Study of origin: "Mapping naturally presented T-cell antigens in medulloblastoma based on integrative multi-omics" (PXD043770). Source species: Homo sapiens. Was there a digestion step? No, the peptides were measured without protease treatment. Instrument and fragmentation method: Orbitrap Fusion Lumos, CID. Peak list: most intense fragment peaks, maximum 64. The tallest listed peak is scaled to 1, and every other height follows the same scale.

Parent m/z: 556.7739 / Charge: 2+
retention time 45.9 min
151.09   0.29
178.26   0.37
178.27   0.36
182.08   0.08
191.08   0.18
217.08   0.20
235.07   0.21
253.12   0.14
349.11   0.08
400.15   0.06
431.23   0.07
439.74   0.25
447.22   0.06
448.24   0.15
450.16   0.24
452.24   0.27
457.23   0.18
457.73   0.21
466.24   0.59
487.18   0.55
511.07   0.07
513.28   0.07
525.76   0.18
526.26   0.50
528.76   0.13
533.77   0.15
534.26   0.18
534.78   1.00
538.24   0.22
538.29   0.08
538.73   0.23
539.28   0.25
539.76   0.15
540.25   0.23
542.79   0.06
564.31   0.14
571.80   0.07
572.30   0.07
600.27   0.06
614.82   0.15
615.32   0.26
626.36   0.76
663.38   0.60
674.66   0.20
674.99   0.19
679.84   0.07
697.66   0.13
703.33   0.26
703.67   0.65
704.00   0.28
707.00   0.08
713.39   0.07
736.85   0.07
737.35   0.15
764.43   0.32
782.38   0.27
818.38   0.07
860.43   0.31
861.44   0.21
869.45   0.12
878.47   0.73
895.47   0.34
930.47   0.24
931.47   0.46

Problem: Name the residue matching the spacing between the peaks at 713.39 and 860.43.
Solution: Difference 147.04, in line with methionine (M) with oxidation (residue mass 147.04).

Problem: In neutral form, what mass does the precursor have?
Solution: 1111.533 Da. Working: subtract the proton mass 1.00728 from the m/z, then multiply by 2.

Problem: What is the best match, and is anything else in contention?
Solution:
* NERLISM[Oxidation]AY [99%]

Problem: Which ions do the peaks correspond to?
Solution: 626.36 (b5) | 466.24 (b8++) | 487.18 (y4) | 931.47 (b8) | 860.43 (b7) | 457.73 (b8-NH3++) | 457.23 (b8-H2O++) | 253.12 (y2) | 869.45 (y7) | 182.08 (y1) | 513.28 (b4) | 713.39 (b6) | 400.15 (y3) | 600.27 (y5)

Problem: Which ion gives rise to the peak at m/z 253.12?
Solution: Assignment for m/z 253.12: y2, i.e. the last 2 residues (AY), charge 1+.